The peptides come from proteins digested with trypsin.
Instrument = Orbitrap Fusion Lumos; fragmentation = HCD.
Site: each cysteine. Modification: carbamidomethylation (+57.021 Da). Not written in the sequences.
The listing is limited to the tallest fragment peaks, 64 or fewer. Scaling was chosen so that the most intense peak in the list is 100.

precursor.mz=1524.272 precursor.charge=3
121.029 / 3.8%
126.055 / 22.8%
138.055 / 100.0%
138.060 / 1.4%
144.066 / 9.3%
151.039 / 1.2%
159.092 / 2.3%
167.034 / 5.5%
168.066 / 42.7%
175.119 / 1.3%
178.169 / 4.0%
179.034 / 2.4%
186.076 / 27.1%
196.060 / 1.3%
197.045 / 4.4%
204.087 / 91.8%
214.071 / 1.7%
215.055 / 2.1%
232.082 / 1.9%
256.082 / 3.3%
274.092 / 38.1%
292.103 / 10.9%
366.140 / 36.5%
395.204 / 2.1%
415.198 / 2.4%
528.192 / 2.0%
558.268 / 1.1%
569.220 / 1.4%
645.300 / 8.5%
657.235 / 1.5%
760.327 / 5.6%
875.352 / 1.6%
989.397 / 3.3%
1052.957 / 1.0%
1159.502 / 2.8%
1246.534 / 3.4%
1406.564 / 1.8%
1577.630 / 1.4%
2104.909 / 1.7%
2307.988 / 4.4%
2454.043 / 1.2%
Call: LDWLGN[Glycan:HexNAc6Hex5Fuc1NeuAc1]CSGLNDDSYGYR
Match confidence: fairly confident
Elemental formula: C185H284N32O99S | Calculated mass: 4569.7893 Da | Explained intensity: 88% | Backbone bonds with an ion: 12 of 17 | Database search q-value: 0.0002 | Neutral mass: 4569.794 Da | Order taken from the database: L1-W3, G5-N6, G9-L10, G16-Y17
Fragment assignments:
mz,ion
138.055,HexNAc fragment
204.087,HexNAc
168.066,HexNAc-2H2O
274.092,NeuAc-H2O
366.140,HexHexNAc
186.076,HexNAc-H2O
292.103,NeuAc
144.066,HexNAc fragment
645.300,y5+
760.327,y6+
2307.988,Y1+
1246.534,y11+
989.397,y8+
1159.502,y10+
415.198,b3+
159.092,imm. W
395.204,y3+
528.192,Hex2HexNAc
1406.564,y12+
2104.909,Y0+
875.352,y7+
657.235,HexHexNAcNeuAc
1577.630,y14+
175.119,y1+
2454.043,Y1+Fuc+
558.268,y4+
1052.957,Y0++